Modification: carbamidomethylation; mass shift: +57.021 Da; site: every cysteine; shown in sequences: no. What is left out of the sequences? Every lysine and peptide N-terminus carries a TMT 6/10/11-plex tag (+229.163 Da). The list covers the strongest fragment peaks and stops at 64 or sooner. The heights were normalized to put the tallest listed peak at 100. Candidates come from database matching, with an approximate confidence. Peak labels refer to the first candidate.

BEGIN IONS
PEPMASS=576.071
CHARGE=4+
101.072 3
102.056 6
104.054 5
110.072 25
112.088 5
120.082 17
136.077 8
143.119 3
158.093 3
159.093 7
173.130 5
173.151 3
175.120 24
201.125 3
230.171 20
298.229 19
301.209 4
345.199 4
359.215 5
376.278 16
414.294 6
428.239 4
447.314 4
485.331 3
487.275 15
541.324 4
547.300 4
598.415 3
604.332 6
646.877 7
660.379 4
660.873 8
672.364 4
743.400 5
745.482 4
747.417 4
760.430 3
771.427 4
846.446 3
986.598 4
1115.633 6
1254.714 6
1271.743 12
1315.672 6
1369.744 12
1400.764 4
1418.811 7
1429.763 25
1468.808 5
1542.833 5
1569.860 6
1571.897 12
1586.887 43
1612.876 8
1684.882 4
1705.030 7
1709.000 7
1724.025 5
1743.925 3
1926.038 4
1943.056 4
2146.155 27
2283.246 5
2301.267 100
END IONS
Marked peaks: 175.120 (y1 +R); 345.199 (y5 2+); 760.430 (y6 +A); 986.598 (y8 +LL); 1115.633 (y9 +E); 1271.743 (y10 +R); 1586.887 (y13 +TVD); 1943.056 (y16 +QID); 359.215 (b1 +E); 487.275 (b2 +Q); 1315.672 (b9); 771.427 (b11 2+ +LL); 1612.876 (b12 +A); 1743.925 (b13 +M); 158.093 (y1-NH3); 428.239 (y3-NH3); 541.324 (y4-NH3); 672.364 (y5-NH3); 743.400 (y6-NH3); 1254.714 (y10-NH3); 1369.744 (y11-NH3); 1468.808 (y12-NH3); 1569.860 (y13-NH3); 1684.882 (y14-NH3); 1926.038 (y16-NH3); 2301.267 (precursor); 101.072 (imm(Q)); 102.056 (imm(E)); 104.054 (imm(M)); 112.088 (imm(R-NH3)); 230.171 (cleaved tag)
Top hit: EQIDTVDRELLAMLNRR
Certainty: very high, 99%
Runners-up: none
Modifications: only the fixed ones
Elemental formula: C94[13C]4H170N29[15N]O31S
Calculated monoisotopic mass: 2300.2474 Da
Intensity explained: 55%
Backbone bonds with an ion: 10 of 16
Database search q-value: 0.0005
Taxon: Cupriavidus necator
Neutral mass: 2300.255 Da
Residues the ladder does not order: I3-D4, T5-D7, L14-R16

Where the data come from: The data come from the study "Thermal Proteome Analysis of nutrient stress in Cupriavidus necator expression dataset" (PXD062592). The sample material stems from Cupriavidus necator H16. Sample details: strain: H16; material: cells. The proteins had been digested by trypsin. For these measurements the instrument was Q Exactive. Note that fragments of known charge are reported as if singly charged.